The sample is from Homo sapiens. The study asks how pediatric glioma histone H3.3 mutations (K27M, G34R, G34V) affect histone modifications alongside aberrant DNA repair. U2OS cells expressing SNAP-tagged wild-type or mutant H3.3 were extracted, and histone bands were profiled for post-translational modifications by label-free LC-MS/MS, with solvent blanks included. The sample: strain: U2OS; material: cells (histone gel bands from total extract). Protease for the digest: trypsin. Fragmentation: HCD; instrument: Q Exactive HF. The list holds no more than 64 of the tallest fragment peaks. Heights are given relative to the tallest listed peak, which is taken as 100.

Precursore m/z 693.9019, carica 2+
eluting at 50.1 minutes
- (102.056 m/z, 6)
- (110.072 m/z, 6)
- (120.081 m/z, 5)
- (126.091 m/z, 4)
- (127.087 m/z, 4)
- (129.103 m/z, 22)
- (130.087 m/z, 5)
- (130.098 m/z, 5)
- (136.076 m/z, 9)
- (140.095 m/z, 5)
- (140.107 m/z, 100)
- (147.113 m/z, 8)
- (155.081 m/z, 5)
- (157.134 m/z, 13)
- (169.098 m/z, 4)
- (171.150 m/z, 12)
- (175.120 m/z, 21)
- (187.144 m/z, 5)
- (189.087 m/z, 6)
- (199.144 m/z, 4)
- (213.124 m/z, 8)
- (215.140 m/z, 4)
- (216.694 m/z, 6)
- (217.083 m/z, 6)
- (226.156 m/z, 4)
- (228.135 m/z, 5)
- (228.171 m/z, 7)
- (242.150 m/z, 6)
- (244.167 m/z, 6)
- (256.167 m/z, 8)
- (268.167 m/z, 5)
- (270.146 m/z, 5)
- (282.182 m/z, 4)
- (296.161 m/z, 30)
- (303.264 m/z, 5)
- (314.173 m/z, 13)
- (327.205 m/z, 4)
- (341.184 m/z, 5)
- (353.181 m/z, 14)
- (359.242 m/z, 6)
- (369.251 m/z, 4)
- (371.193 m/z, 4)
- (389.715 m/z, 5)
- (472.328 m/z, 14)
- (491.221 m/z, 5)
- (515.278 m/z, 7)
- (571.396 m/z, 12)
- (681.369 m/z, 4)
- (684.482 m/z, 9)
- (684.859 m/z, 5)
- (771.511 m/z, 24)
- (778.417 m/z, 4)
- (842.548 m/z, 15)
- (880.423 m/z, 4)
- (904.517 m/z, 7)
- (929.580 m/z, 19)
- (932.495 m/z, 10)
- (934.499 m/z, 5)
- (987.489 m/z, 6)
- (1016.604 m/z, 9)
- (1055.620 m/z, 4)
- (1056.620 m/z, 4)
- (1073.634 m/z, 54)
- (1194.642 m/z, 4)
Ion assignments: 1073.634 [y10] | 296.161 [b2-18] | 771.511 [y6] | 175.120 [y1] | 929.580 [y8] | 842.548 [y7] | 353.181 [b3-18] | 472.328 [y3] | 314.173 [b2] | 571.396 [y4] | 1016.604 [y9] | 684.482 [y5] | 359.242 [y2] | 242.150 [int. K[+56.0262]G] | 102.056 [a1] | 1056.620 [y10-18 M+1] | 1055.620 [y10-18] | 371.193 [b3]
Proposed peptides:
1. EK[+56.0262]GSSASLVLK[+56.0262]R, fairly confident
Chemical formula: C60H107N17O20 | Theoretical neutral mass: 1385.7878 Da | Precursor mass error: +1.0 ppm | Explained intensity: 41% | Cleavages seen: 10 of 11 | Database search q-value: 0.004 | Order not shown by the fragments: E1-K2